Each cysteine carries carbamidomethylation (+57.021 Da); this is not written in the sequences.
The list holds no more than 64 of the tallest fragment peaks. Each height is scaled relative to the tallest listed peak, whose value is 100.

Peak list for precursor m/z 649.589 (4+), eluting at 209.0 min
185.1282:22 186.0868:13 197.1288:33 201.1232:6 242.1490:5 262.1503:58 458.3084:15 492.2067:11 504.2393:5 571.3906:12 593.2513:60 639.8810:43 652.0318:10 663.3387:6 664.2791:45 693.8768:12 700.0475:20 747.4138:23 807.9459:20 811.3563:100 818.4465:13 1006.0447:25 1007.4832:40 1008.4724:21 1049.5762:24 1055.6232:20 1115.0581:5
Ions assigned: 185.1282 internal-AL, 197.1288 internal-PV, 201.1232 b2, 262.1503 y2, 492.2067 y4, 504.2393 y9++, 593.2513 y5, 664.2791 y6, 693.8768 b13-H2O++, 811.3563 y7, 1007.4832 y9
ID: ISDTVLKVGDQFTALPVFATDDSR (confidence 90%)
Theoretical neutral mass: 2594.3228 Da; Share of listed intensity explained: 59%; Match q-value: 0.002; From protein: Basic-amino-acid specific porin OprD (oprD, Q88NK1); Position in protein: 130-153; Residues the ladder does not order: I1-S2, D3-L15, P16-V17, S23-R24

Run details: This one is from Pseudomonas putida KT2440. Cleaved with trypsin. Which instrument? LTQ Orbitrap XL.